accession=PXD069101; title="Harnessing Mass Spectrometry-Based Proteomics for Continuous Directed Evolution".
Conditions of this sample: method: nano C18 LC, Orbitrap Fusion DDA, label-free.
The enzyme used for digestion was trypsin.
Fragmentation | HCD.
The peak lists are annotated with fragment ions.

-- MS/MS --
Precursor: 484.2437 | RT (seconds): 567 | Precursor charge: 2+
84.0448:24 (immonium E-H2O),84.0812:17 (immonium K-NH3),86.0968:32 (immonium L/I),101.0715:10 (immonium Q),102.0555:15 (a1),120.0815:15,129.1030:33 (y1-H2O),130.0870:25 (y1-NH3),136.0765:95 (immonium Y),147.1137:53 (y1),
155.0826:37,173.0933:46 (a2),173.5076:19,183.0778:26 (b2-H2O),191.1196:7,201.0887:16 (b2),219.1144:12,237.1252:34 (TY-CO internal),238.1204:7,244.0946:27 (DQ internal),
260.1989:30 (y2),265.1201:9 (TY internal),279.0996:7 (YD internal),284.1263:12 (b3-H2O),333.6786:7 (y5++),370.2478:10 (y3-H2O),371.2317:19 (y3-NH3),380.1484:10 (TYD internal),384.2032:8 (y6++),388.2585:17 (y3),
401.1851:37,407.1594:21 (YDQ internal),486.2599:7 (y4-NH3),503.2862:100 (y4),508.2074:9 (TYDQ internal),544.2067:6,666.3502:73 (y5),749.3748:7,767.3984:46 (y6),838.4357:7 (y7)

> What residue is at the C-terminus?
K, lysine.

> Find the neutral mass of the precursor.
966.473 Da, the result of (m/z minus 1.00728) times 2.

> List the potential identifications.
1. EATYDQIK 99%

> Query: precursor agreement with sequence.
Computed m/z 484.2402, giving +7.2 ppm error.

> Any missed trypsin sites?
Zero.

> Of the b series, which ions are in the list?
b2.